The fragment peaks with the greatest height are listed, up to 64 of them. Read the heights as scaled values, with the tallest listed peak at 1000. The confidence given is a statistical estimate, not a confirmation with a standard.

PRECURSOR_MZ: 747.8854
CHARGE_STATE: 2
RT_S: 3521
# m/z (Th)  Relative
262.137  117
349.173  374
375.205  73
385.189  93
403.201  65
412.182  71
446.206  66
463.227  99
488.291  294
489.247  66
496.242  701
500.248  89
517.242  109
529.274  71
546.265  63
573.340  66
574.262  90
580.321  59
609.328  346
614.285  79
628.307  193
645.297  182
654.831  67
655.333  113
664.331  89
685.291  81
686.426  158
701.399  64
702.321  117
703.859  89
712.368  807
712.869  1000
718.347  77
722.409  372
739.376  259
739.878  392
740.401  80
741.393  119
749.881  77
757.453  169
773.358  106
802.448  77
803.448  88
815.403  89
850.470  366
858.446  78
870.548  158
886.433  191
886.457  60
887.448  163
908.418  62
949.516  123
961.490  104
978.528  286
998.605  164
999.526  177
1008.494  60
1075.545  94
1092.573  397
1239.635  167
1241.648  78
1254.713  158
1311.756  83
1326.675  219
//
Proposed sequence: APSFNQQLLFSDK
Match confidence: confident
Modifications: none; Chemical formula: C68H103N17O21; Monoisotopic mass: 1493.7514 Da; Backbone bonds with an ion: 11 of 12
Explained peaks: 262.137 (y2) | 349.173 (y3) | 496.242 (y4) | 609.328 (y5) | 722.409 (y6) | 850.470 (y7) | 978.528 (y8) | 1092.573 (y9) | 1239.635 (y10) | 1326.675 (y11) | 712.368 (y12++) | 403.201 (b4) | 517.242 (b5) | 645.297 (b6) | 773.358 (b7) | 886.433 (b8) | 999.526 (b9) | 961.490 (y8-NH3) | 1075.545 (y9-NH3) | 654.831 (y11-H2O++) | 655.333 (y11-NH3++) | 703.859 (y12-NH3++) | 385.189 (b4-H2O) | 375.205 (a4) | 489.247 (a5) | 858.446 (a8) | 739.376 (precursor-NH3++) | 446.206 (int PSFN) | 574.262 (int PSFNQ) | 702.321 (int PSFNQQ) | 712.869 (y12++ 13C) | 739.878 (precursor-NH3++ 13C)

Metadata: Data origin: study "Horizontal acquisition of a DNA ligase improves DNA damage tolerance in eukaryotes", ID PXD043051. Species of origin: Adineta vaga. Conditions of this sample: material: whole animal soluble protein extract. The proteins were cleaved with trypsin. Spectra were acquired on timsTOF Pro.